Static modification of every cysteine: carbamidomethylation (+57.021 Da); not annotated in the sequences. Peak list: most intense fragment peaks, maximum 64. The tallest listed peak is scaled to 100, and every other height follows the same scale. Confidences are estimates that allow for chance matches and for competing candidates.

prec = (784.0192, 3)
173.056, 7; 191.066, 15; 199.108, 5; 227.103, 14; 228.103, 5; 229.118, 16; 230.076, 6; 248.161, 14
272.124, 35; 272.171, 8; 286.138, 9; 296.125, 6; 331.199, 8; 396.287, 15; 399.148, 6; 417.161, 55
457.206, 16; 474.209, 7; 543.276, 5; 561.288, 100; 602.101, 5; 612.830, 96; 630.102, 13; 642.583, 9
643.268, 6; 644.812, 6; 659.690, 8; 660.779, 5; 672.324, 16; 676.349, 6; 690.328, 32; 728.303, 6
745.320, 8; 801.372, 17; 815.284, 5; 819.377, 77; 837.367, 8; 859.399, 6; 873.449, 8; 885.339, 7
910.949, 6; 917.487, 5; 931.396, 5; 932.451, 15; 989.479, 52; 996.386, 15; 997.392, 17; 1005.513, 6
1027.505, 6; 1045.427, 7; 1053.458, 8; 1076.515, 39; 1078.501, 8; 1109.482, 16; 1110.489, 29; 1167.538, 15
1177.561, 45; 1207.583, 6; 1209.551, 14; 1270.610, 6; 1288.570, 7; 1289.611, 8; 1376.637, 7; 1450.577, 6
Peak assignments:
- 248.161: y2
- 561.288: y5
- 690.328: y6
- 819.377: y7
- 932.451: y8
- 989.479: y9
- 1076.515: y10
- 1177.561: y11
- 272.124: b2
- 745.320: b6
- 1045.427: b9
- 543.276: y5-H2O
- 672.324: y6-H2O
- 199.108: internal EP-CO
- 227.103: internal EP
- 229.118: internal LD
- 230.076: internal DN
- 457.206: internal NLDN
Possible peptides:
- (carb)-VEMDNLDNAQTSGIEEPSETK, probability 99%
Modified residues: carbamylation on the N-terminus; Formula: C94H152N26O42S; Calculated mass: 2349.0278 Da; Precursor error: +3.4 ppm; Cleavages seen: 11 of 20; Species: Homo sapiens

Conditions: Source organism: Homo sapiens. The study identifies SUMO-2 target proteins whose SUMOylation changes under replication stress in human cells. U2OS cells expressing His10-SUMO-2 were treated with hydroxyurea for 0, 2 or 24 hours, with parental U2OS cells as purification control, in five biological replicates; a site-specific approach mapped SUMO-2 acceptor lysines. Recorded for this sample: strain: U2OS; treatment: hydroxyurea; time: 24 h; extract: His10-SUMO-2 conjugate purification (denaturing). Digestion: trypsin. The fragments were produced by HCD.